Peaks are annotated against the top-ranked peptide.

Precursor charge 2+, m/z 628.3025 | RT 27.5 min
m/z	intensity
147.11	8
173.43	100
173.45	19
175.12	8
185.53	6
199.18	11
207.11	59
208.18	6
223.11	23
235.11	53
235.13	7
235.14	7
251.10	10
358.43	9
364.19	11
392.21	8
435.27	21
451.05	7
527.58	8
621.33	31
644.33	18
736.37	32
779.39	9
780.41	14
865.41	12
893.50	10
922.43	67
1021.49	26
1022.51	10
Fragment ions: 175.12 -> y1 +R, 435.27 -> y3 +FI, 621.33 -> y5 +AD, 736.37 -> y6 +N[Deamidated], 865.41 -> y7 +E, 922.43 -> y8 +G, 1021.49 -> y9 +V, 235.11 -> b2 +AY, 207.11 -> a2
Leading candidate: AYVGEN[Deamidated]ADFIR 99%
Calculated mass: 1254.5881 Da
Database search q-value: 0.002
Source protein: asparaginase (ansB, Q182K2)
Residues the ladder does not order: A1-Y2, A7-D8, F9-I10

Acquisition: Derived from Clostridioides difficile 630. Bait RNAs coupled to adaptor-biotin streptavidin Dynabeads M-270; lysate applied, washed, eluted with LDS sample buffer; LC-MS/MS on Orbitrap Fusion. Recorded for this sample: strain: 630; material: cell lysate; extract: RNA-bait pull-down eluate (streptavidin beads). The proteins underwent trypsin digestion. Fragment spectra were generated by HCD and measured on Orbitrap Fusion.